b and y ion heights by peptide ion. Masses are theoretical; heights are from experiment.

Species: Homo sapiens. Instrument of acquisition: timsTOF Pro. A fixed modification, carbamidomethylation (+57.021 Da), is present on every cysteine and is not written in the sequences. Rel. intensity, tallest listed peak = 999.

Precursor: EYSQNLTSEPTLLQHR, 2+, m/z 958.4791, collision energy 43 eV
> 312.178;795 y2
> 553.320;854 y4
> 622.247;514 b5
> 666.405;427 y5
> 735.331;873 b6
> 767.452;417 y6
> 864.505;921 y7
> 993.548;999 y8
> 1080.580;970 y9
> 1181.627;446 y10
> 1363.638;271 b12
> 1408.754;592 y12

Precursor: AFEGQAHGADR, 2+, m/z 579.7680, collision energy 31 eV
> 418.204;999 y4
> 533.235;508 b5
> 555.263;531 y5
> 604.273;210 b6
> 626.300;914 y6
> 741.331;446 b7
> 811.381;482 y8
> 940.423;388 y9
> 984.417;303 b10
> 1087.492;227 y10

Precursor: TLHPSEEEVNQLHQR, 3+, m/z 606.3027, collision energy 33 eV
> 303.178;600 y2
> 352.198;387 b3
> 440.236;981 y3
> 462.209;666 b8++
> 553.320;321 y4
> 665.325;553 b6
> 681.379;470 y5
> 684.829;731 y11++
> 733.355;975 y12++
> 794.368;280 b7
> 795.422;999 y6
> 801.885;547 y13++
> 894.490;178 y7
> 923.411;434 b8
> 1022.479;232 b9
> 1023.533;363 y8
> 1152.576;452 y9
> 1465.703;470 y12

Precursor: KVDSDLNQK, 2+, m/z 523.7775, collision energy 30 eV
> 228.171;633 b2
> 389.214;834 y3
> 430.230;424 b4
> 502.298;999 y4
> 545.257;625 b5
> 617.325;546 y5
> 658.341;647 b6
> 704.357;733 y6
> 772.384;417 b7
> 819.384;676 y7
> 918.453;560 y8

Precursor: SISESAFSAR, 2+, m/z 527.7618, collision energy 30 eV
> 480.257;922 y4
> 551.294;606 y5
> 638.326;768 y6
> 767.368;999 y7
> 854.400;743 y8

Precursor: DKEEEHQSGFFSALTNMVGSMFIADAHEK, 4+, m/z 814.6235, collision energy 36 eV
> 413.214;548 y3
> 448.691;543 b7++
> 484.251;630 y4
> 492.207;620 b8++
> 599.278;266 y5
> 667.786;533 b11++
> 670.315;676 y6
> 711.302;518 b12++
> 746.821;989 b13++
> 768.316;359 b6
> 775.361;717 y14++
> 783.400;461 y7
> 803.363;625 b14++
> 853.886;430 b15++
> 910.908;256 b16++
> 930.468;261 y8
> 976.428;999 b17++
> 983.406;471 b8
> 1034.995;584 y19++
> 1061.508;149 y9
> 1148.541;333 y10
> 1205.562;348 y11
> 1237.044;610 b22++
> 1435.671;282 y13
> 1605.718;318 b14

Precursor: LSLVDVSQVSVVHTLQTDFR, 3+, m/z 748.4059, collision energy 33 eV
> 314.207;582 b3
> 322.187;681 y2
> 413.276;511 b4
> 666.321;329 y5
> 701.378;570 y12++
> 765.407;629 y13++
> 779.405;347 y6
> 808.923;505 y14++
> 842.462;429 b8
> 858.457;699 y15++
> 880.452;306 y7
> 915.971;999 y16++
> 965.505;405 y17++
> 1017.511;488 y8
> 1022.047;594 y18++
> 1065.563;359 y19++
> 1116.580;323 y9

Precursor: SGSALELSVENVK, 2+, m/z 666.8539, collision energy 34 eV
> 232.093;601 b3
> 303.130;806 b4
> 416.214;486 b5
> 489.267;414 y4
> 545.257;568 b6
> 588.335;409 y5
> 658.341;204 b7
> 675.367;999 y6
> 788.451;789 y7
> 917.494;618 y8
> 1030.578;502 y9
> 1188.647;226 y11